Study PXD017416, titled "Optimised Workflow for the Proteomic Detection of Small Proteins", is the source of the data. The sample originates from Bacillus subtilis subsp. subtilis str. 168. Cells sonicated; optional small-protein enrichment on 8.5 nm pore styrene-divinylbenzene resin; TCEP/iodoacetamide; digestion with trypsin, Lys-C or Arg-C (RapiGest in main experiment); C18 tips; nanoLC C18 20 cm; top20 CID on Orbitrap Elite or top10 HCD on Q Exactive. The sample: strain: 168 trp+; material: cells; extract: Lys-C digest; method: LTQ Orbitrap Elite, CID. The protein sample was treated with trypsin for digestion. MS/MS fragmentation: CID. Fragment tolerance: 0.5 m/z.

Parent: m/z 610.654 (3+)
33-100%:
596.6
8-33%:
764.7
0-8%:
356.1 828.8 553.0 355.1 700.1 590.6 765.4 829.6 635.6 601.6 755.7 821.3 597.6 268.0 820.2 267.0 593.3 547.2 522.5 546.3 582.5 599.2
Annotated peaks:
y13+++: 553.0
y10++: 635.6
y11++: 700.1
y12++: 764.7
y13++: 828.8
Likeliest peptide: (carb)-MKEEIIERFTTYVK (0.35) or another sequence or form (0.65)